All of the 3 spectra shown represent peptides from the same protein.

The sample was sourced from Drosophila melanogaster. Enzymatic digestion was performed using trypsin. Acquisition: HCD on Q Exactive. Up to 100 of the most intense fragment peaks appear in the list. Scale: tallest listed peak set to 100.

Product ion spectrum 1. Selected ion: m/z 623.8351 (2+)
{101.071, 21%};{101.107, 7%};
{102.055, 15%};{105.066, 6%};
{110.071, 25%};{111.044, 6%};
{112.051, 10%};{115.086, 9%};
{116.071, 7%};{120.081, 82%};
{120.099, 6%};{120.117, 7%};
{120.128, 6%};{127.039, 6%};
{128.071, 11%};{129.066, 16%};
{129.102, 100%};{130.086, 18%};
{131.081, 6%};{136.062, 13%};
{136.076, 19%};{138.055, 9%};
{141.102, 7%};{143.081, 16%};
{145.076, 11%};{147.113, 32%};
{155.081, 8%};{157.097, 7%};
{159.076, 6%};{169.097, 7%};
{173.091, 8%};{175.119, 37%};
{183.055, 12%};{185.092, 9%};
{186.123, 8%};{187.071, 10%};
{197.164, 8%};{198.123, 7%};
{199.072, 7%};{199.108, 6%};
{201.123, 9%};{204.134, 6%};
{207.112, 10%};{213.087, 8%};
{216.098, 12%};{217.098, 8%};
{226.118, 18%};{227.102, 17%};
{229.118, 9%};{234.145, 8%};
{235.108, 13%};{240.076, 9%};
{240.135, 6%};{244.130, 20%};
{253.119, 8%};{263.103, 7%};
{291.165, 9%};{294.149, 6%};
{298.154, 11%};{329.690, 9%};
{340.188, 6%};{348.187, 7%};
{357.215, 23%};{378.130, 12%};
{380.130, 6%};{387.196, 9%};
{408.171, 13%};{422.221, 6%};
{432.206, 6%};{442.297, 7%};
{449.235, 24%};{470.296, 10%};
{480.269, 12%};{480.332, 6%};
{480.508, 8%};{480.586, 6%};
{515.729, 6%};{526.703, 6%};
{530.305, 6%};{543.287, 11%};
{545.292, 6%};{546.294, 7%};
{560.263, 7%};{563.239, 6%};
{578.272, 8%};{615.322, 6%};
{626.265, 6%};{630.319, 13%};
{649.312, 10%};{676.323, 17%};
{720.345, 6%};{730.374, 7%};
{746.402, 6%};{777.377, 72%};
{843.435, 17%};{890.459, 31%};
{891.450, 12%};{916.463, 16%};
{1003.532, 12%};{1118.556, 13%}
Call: KDILGAAETGSGK [firm]
Assignments: {"101.107": "a1", "102.055": "Imm-E", "129.102": "y1-H2O", "130.086": "y1-NH3", "147.113": "y1", "186.123": "y2-H2O", "204.134": "y2", "226.118": "b2-H2O", "227.102": "b2-NH3", "244.130": "b2", "291.165": "y3", "340.188": "b3-NH3", "348.187": "y4", "357.215": "b3", "432.206": "y5-NH3", "442.297": "a4", "449.235": "y5", "470.296": "b4", "560.263": "y6-H2O", "578.272": "y6", "615.322": "precursor-NH3²⁺", "649.312": "y7", "720.345": "y8", "777.377": "y9", "890.459": "y10", "1003.532": "y11", "1118.556": "y12"}

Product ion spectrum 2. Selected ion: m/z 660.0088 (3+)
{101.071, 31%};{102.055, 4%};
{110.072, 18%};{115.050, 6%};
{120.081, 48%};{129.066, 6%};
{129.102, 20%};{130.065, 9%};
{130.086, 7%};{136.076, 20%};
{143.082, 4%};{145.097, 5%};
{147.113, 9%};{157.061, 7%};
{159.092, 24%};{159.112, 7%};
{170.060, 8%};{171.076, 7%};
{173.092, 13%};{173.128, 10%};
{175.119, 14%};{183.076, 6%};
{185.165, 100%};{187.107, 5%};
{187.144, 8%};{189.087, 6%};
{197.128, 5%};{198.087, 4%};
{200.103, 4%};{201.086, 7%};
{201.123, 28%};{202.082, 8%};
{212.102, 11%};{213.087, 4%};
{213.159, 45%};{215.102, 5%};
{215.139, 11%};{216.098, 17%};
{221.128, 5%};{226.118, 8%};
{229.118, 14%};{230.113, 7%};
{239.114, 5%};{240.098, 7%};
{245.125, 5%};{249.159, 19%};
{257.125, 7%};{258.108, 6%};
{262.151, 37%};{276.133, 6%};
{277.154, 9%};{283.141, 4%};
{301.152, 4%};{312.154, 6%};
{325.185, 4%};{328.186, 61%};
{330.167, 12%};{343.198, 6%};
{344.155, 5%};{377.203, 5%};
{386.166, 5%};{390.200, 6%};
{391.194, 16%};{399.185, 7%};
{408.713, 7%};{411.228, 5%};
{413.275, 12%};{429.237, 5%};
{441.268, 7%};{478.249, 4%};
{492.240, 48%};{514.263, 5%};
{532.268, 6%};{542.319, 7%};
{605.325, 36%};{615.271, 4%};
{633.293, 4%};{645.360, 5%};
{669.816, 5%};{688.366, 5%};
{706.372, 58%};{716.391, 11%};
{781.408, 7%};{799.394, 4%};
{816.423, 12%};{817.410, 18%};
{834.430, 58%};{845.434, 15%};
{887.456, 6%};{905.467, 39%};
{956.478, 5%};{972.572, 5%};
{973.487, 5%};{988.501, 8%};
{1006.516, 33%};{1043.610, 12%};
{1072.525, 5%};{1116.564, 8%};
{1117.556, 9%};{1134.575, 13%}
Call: IVDITSSQQTAQTLTESR [firm]
Assignments: {"101.071": "Imm-Q", "102.055": "Imm-E", "145.097": "int(TA-CO)", "171.076": "int(TS-H2O)", "173.092": "int(TA)", "175.119": "y1", "185.165": "a2", "187.107": "int(VD-CO)", "187.144": "int(IT-CO)", "189.087": "int(TS)", "197.128": "int(IT-H2O)", "198.087": "int(SQ-H2O)", "200.103": "int(AQ)", "201.123": "int(DI-CO)", "212.102": "int(QT-H2O)", "213.159": "b2", "215.102": "int(VD)", "215.139": "int(IT)", "216.098": "int(SQ)", "229.118": "int(DI)", "230.113": "int(QT)", "245.125": "y2-NH3", "257.125": "int(QQ)", "262.151": "y2", "283.141": "int(QTA-H2O)", "301.152": "int(QTA)", "312.154": "int(DIT-H2O)", "325.185": "int(QTL-H2O)", "328.186": "b3", "330.167": "int(DIT)", "343.198": "int(QTL)", "344.155": "int(SQQ)", "391.194": "y3", "408.713": "y7-H2O²⁺", "413.275": "a4", "429.237": "int(VDIT)", "441.268": "b4", "492.240": "y4", "542.319": "b5", "605.325": "y5", "688.366": "y6-H2O", "706.372": "y6", "816.423": "y7-H2O", "817.410": "y7-NH3", "834.430": "y7", "887.456": "y8-H2O", "905.467": "y8", "988.501": "y9-H2O", "1006.516": "y9", "1116.564": "y10-H2O", "1117.556": "y10-NH3", "1134.575": "y10"}

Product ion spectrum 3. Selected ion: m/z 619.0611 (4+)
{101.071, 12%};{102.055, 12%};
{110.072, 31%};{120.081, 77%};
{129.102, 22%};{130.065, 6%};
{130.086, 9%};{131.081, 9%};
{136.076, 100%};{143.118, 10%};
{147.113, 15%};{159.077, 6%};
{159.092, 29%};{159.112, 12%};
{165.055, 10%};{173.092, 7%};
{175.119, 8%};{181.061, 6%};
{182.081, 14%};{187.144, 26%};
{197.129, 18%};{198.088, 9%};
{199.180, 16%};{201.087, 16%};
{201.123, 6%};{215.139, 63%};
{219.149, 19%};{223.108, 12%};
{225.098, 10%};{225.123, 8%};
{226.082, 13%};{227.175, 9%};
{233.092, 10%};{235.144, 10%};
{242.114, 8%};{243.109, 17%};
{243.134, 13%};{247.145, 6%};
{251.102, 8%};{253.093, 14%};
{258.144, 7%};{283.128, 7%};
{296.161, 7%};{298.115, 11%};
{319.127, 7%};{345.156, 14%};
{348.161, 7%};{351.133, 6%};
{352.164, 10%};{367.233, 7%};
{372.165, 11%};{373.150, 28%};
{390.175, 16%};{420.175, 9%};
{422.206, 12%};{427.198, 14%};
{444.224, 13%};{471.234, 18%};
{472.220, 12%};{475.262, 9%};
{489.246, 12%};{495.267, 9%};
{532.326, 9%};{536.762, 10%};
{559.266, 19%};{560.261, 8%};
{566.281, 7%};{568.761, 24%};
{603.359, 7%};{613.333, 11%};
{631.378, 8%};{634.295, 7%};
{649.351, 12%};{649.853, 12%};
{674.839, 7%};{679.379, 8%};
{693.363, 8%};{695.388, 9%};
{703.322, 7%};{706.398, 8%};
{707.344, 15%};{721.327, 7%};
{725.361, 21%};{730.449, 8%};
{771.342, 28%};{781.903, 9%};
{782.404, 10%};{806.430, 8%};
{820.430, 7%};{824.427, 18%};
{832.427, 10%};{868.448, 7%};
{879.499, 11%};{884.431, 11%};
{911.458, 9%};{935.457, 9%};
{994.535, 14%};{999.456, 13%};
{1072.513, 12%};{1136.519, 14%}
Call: QNFVYSATLTLVHDLPDHM[+15.9949]QK [firm]
Assignments: {"101.071": "a1", "110.072": "Imm-H", "120.081": "Imm-F", "129.102": "y1-H2O", "130.086": "y1-NH3", "131.081": "int(SA-CO)", "136.076": "Imm-Y", "147.113": "y1", "159.077": "int(SA)", "173.092": "int(AT)", "187.144": "int(TL-CO)", "197.129": "int(TL-H2O)", "215.139": "int(TL)", "219.149": "int(FV-CO)", "223.108": "int(YS-CO)", "225.098": "b2-H2O", "226.082": "b2-NH3", "233.092": "int(YS-H2O)", "243.109": "b2", "247.145": "int(FV)", "251.102": "int(YS)", "253.093": "int(HD)", "258.144": "y2-NH3", "352.164": "int(VHD)", "372.165": "b3-H2O", "373.150": "b3-NH3", "390.175": "b3", "422.206": "y3", "471.234": "b4-H2O", "472.220": "b4-NH3", "489.246": "b4", "495.267": "y4-CH4SO", "536.762": "y9-CH4SO²⁺", "559.266": "y4", "568.761": "y9²⁺", "634.295": "b5-H2O", "674.839": "y11²⁺", "693.363": "y12-CH4SO²⁺", "707.344": "y6-CH4SO", "721.327": "b6-H2O", "725.361": "y12²⁺", "771.342": "y6", "781.903": "y13²⁺", "782.404": "y13²⁺ M+1", "820.430": "y7-CH4SO", "832.427": "y14²⁺", "884.431": "y7", "911.458": "y16²⁺", "935.457": "y8-CH4SO", "999.456": "y8", "1072.513": "y9-CH4SO", "1136.519": "y9"}

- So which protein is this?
  ATP-dependent RNA helicase (cg9143, Q6NQY9).

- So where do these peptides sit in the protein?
  KDILGAAETGSGK (254-266), QNFVYSATLTLVHDLPDHMQK (456-476), IVDITSSQQTAQTLTESR (508-525).

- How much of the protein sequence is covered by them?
  52 of 813 amino acid residues (6%).